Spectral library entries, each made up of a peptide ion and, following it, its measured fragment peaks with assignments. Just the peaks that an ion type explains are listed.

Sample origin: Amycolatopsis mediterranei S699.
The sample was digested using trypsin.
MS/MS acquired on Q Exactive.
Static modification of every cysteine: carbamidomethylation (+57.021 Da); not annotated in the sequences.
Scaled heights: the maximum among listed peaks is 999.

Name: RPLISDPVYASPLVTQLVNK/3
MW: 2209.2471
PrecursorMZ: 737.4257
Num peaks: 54
157.096 23 int(SP-CO)
159.077 32 int(AS)
169.134 41 int(PV-CO)
175.119 32 b3-H2O++
183.150 182 int(PL-CO)
185.092 39 int(SP)
197.129 23 int(PV)
199.180 80 int(LI-CO)
207.113 78 int(YA-CO)
211.144 245 int(PL)
227.175 103 int(LI)
230.114 40 int(TQ)
235.107 105 int(YA)
244.130 31 y2-NH3+
254.161 20 b2+
261.156 205 y2+
298.176 41 int(SPL)
304.130 31 int(YAS-H2O)
310.212 256 int(PLV)
322.139 91 int(YAS)
329.183 29 int(VTQ)
343.196 76 y3-NH3+
360.225 37 y3+
390.224 193 b7++
411.256 25 int(PLIS)
439.758 78 b8++
442.265 41 int(LVTQ)
473.306 96 y4+
506.313 264 y9++
521.294 136 b9++
539.318 69 int(PLVTQ)
556.807 82 b10++
591.321 25 b11-H2O++
601.363 96 y5+
652.401 106 int(PLVTQL)
664.371 34 b6-H2O+
682.388 678 b6+
702.414 321 y6+
779.444 154 b7+
801.481 282 y7+
850.510 170 a8+
878.511 999 b8+
914.558 107 y8+
1011.620 579 y9+
1041.571 170 b9+
1098.654 169 y10+
1112.603 91 b10+
1113.604 93 b10+ isotope
1169.671 105 y11+
1181.616 36 b11-H2O+
1182.629 37 b11-NH3+
1199.643 182 b11+
1200.649 212 b11+ isotope
1332.747 38 y12+
Assignment confidence: 99%

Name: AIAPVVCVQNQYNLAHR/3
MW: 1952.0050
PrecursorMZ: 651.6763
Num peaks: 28
136.076 222 immonium Y
157.133 999 a2+
175.119 257 y1+
185.128 695 b2+
256.166 135 b3+
268.165 165 int(APV)
296.196 165 int(PVV)
312.178 182 y2+
359.173 64 int(VVC)
367.233 68 int(APVV)
383.214 227 y3+
388.164 46 int(CVQ)
456.228 96 int(PVVC)
496.300 116 y4+
555.300 79 int(PVVCV)
563.777 23 y9-NH3++
564.278 26 y9-NH3++ isotope
610.341 218 y5+
751.370 22 y12++
756.384 46 y6-NH3+
773.405 180 y6+
901.469 89 y7+
998.481 46 y8-NH3+
1015.512 123 y8+
1126.532 52 y9-NH3+
1127.543 65 y9-NH3+ isotope
1143.569 106 y9+
1402.659 28 y11+
Assignment confidence: 99%

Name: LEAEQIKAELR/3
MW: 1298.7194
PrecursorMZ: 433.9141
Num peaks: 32
101.071 450 immonium Q
102.055 360 immonium E
112.087 45 immonium R-NH3
158.092 65 y1-NH3+
173.092 299 int(EA-CO)
175.119 401 y1+
183.077 126 int(EA-H2O)
200.138 40 int(KA)
201.087 360 int(EA)
215.138 852 a2+
240.096 58 int(EQ-H2O)
242.184 38 int(IK)
243.133 306 b2+
258.108 184 int(EQ)
288.203 634 y2+
329.145 385 int(AEQ)
417.244 151 y3+
420.257 213 y7-H2O++
420.751 282 y7-NH3++
429.262 132 y7++
458.189 54 int(EAEQ)
484.778 163 y8-H2O++
488.283 599 y4+
493.785 160 y8++
529.302 718 y9++
584.818 489 y10-H2O++
593.825 578 y10++
616.378 999 y5+
729.462 567 y6+
840.493 57 y7-NH3+
857.515 313 y7+
986.562 68 y8+
Assignment confidence: 99%

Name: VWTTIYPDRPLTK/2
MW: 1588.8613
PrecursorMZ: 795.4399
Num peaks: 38
129.102 33 y1-H2O+
130.087 25 y1-NH3+
147.113 36 y1+
159.092 106 immonium W
183.149 93 int(PL-CO)
185.092 76 int(TT-H2O)
203.103 21 int(TT)
211.144 41 int(PL)
248.160 26 y2+
258.161 291 a2+
286.155 540 b2+
387.201 140 b3+
458.299 35 y4+
470.238 276 b4-H2O+
488.251 66 b4+
495.276 29 y8++
532.249 37 int(YPDR)
573.336 22 a5+
583.320 110 b5-H2O+
593.817 22 y10-NH3++
601.330 29 b5+
602.341 25 y10++
614.394 191 y5+
652.862 59 y11++
653.363 74 y11++ isotope
729.423 36 y6+
745.900 34 y12++
746.390 67 b6-H2O+
786.432 26 p-H2O++
809.448 36 y7-NH3+
826.476 995 y7+
861.438 101 b7+
972.518 24 y8-NH3+
989.540 999 y8+
1102.626 266 y9+
1186.628 23 y10-NH3+
1203.669 318 y10+
1304.721 558 y11+
Assignment confidence: 99%

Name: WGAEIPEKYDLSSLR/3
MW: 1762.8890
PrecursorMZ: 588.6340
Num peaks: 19
129.065 88 int(GA)
136.075 196 immonium Y
159.091 999 immonium W
175.118 90 y1+
199.108 76 int(PE-CO)
227.103 167 int(PE)
244.106 48 b2+
258.108 362 int(GAE)
355.195 217 int(PEK)
462.265 185 y4+
491.270 168 y8++
575.350 357 y5+
604.319 731 y10++
660.856 88 y11++
690.376 359 y6+
789.406 211 y14++
853.436 618 y7+
981.524 236 y8+
1207.630 569 y10+
Assignment confidence: 90%